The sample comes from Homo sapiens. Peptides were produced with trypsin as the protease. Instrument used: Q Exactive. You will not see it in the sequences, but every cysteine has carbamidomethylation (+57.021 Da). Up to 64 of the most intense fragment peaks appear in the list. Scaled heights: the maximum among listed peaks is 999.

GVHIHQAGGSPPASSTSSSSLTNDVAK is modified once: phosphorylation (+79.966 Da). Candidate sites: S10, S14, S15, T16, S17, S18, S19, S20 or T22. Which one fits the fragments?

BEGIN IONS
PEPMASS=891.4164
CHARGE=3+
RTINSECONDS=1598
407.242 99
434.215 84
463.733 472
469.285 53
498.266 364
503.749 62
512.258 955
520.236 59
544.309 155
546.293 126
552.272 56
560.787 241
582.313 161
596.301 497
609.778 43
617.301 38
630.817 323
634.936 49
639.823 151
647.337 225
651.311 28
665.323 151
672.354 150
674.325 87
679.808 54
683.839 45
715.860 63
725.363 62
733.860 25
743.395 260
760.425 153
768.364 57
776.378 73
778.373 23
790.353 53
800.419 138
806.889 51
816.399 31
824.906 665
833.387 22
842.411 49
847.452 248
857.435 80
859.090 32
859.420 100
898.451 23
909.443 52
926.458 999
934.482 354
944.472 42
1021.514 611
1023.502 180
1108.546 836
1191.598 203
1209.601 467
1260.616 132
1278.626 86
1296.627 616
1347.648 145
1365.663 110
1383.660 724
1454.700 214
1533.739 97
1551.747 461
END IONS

Localization to S10 is in line with y17++ at 824.906, y14 at 1383.660 and y16 at 1551.747; localization to S14 is not. The evidence from y17++ at 824.906, y14 at 1383.660 and y16 at 1551.747 fits S10 and not S15. Putting the modification on S10 matches y17++ at 824.906, y15 at 1454.700 and y16 at 1551.747; putting it on T16 does not. The site is S10, that is, GVHIHQAGGS(ph)PPASSTSSSSLTNDVAK.

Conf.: confident, 99%
Ions assigned: 407.242 [b4] | 463.733 [b10-H3PO4++] | 512.258 [b11-H3PO4++] | 546.293 [y5] | 560.787 [b12-H3PO4++] | 596.301 [b13-H3PO4++] | 609.778 [b12++] | 639.823 [b14-H3PO4++] | 647.337 [y6] | 672.354 [b6] | 679.808 [b14-H2O++] | 733.860 [b16-H3PO4++] | 743.395 [b7] | 760.425 [y7] | 776.378 [y16++] | 800.419 [b8] | 816.399 [y17-NH3++] | 824.906 [y17++] | 847.452 [y8] | 857.435 [b9] | 859.420 [y18-H3PO4++] | 926.458 [b10-H3PO4] | 934.482 [y9] | 1021.514 [y10] | 1023.502 [b11-H3PO4] | 1108.546 [y11] | 1191.598 [b13-H3PO4] | 1209.601 [y12] | 1278.626 [b14-H3PO4] | 1296.627 [y13] | 1365.663 [b15-H3PO4] | 1383.660 [y14] | 1454.700 [y15] | 1533.739 [y16-H2O] | 1551.747 [y16]